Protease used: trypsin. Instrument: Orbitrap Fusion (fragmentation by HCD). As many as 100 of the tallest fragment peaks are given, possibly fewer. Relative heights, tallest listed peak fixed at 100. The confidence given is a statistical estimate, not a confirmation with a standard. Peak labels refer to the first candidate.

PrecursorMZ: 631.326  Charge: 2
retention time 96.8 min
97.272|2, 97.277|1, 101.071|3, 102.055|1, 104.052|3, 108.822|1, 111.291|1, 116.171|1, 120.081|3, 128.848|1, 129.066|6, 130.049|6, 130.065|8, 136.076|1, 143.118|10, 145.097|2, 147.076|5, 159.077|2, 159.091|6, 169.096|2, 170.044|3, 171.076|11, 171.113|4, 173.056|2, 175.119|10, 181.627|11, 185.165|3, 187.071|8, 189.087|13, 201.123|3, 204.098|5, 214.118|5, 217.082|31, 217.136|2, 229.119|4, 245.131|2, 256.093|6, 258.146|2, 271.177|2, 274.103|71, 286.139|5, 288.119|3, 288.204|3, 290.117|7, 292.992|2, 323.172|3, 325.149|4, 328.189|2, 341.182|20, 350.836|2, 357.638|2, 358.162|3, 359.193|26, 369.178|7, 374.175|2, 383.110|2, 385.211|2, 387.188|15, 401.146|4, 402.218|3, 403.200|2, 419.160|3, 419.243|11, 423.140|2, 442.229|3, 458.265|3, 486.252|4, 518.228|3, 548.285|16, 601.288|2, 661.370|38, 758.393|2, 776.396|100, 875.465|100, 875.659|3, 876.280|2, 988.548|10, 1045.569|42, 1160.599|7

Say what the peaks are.
102.055 [imm(E)], 104.052 [imm(M)], 143.118 [int. GL-CO], 171.113 [int. GL], 173.056 [int. DG], 175.119 [y1], 189.087 [a2], 201.123 [int. DL-CO], 217.082 [b2], 217.136 [int. ML-CO], 229.119 [int. DL], 245.131 [int. ML], 256.093 [b3-H2O], 271.177 [y2-NH3], 274.103 [b3], 286.139 [int. DGL], 288.204 [y2], 358.162 [int. DLE], 359.193 [a4], 369.178 [b4-H2O], 374.175 [int. LEM], 387.188 [b4], 402.218 [y3-NH3], 419.243 [y3], 486.252 [b5], 548.285 [y4], 601.288 [b6], 661.370 [y5], 758.393 [y6-H2O], 776.396 [y6], 875.465 [y7], 988.548 [y8], 1045.569 [y9], 1160.599 [y10]

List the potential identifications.
TDGLVDLEMLR, 0.99